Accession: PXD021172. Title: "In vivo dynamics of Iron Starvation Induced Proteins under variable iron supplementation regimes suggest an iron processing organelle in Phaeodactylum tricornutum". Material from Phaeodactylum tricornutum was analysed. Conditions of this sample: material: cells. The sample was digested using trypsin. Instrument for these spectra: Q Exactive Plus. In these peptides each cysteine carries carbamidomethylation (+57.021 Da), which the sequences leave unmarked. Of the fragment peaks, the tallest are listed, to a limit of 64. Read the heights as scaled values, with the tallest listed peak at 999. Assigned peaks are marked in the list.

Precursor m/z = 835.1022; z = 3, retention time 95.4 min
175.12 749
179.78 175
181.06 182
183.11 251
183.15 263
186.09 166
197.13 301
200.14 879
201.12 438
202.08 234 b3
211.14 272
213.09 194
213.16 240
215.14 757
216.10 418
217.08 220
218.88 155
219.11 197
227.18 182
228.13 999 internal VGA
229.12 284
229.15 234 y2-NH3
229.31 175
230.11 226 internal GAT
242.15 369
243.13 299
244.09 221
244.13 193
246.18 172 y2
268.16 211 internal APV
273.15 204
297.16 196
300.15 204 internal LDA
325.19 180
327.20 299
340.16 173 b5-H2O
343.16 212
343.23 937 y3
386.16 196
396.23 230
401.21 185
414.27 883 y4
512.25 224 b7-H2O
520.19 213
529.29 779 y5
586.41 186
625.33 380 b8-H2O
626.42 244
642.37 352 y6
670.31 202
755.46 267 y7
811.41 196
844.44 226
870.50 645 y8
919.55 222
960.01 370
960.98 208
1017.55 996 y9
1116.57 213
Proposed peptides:
1. SGGVGATISAQVSEELFDLLDAPVK 0.90
Formula: C110H179N27O39
Explained intensity: 41%
Protein: Transketolase-like pyrimidine-binding domain-containing protein (PTTT1_LOCUS10508, A0A8J9SH34)
Observed mass: 2502.285 Da